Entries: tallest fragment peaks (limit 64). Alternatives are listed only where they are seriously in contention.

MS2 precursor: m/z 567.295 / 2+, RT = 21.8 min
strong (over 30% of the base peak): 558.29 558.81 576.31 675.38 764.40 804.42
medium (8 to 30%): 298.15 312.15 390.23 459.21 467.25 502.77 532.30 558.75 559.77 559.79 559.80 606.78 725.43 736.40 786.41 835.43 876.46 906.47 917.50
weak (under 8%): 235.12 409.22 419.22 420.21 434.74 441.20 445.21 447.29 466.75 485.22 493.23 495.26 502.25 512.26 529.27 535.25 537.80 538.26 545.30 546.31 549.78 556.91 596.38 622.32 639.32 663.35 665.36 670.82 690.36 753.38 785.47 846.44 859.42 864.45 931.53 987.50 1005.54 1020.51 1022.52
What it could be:
#1 ESLEVWKDK, 0.99
Modified residues: none; Molecular formula: C51H80N12O17; Theoretical neutral mass: 1132.5764 Da; Matched intensity: 27%; Cleavages seen: 6 of 8; Neutral mass: 1132.575 Da; Residues whose order the peaks leave open: K7-K9
Interpreted peaks:
mz,ion
390.23,y3
576.31,y4
675.38,y5
804.42,y6
917.50,y7
502.77,y8(2+)
459.21,b4
786.41,y6-H2O
987.50,y8-NH3
312.15,b3-H2O
441.20,b4-H2O
529.27,internal VWKD
Probably co-isolated: RLQVVESFR, 2+, precursor 567.32. Ions: y3 409.22, y4 538.26, b6 725.43, y6 736.40, y7 864.45

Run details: Biological source: Flavobacterium sp. F52. The sample was digested using trypsin. Acquired on Orbitrap Fusion.